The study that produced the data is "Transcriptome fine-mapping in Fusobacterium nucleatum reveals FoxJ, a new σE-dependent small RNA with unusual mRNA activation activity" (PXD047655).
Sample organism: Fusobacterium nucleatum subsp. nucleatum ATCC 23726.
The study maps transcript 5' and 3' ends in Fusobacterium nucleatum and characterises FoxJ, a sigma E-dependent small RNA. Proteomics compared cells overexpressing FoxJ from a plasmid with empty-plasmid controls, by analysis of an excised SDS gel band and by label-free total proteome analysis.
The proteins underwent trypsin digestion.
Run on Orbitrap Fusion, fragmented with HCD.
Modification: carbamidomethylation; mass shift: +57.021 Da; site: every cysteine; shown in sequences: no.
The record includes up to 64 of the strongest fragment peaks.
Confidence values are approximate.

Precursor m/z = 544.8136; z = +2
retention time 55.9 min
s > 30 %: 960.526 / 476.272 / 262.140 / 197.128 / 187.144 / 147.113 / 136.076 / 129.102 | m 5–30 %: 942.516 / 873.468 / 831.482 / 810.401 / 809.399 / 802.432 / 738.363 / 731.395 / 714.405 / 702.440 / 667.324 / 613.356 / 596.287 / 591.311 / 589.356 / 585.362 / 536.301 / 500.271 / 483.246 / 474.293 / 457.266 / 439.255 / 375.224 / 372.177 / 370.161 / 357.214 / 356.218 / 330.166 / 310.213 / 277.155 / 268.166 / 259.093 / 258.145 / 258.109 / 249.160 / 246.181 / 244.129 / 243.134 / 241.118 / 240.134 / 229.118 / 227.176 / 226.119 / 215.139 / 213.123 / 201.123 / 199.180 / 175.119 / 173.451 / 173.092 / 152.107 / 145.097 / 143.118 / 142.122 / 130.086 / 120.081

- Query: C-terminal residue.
  The residue is lysine (K).

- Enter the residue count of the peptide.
  9 residues.

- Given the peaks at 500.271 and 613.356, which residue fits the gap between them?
  A gap of 113.085 fits leucine or isoleucine (L/I), residue mass 113.084.

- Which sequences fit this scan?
  KEELITLDK
Est. probability: 0.99
Other candidates: none

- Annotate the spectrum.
  y(1)-H2O at 129.102, y(2) at 262.140, y(4) at 476.272, y(1) at 147.113, y(8) at 960.526, y(1)-NH3 at 130.086, y(3) at 375.224, y(7) at 831.482, b(2)-H2O at 240.134, y(5) at 589.356, EEL internal at 372.177, y(3)-H2O at 357.214, y(2)-H2O at 244.129, b(2) at 258.145, y(6) at 702.440, prec-NH3²⁺ at 536.301, b(3)-NH3 at 370.161, b(5) at 613.356, b(8) at 942.516, TLD internal at 330.166, a(5) at 585.362, b(2)-NH3 at 241.118, b(6) at 714.405, b(4) at 500.271, ELIT internal at 457.266, ELI internal at 356.218, b(4)-NH3 at 483.246

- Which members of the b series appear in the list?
  b2, b4, b5, b6 and b8.

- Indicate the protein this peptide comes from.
  Cupin domain protein (pmi, D5RFS1), residues 35 to 43.

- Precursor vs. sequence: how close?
  From the calculated m/z, 544.8135, an error of +0.1 ppm follows.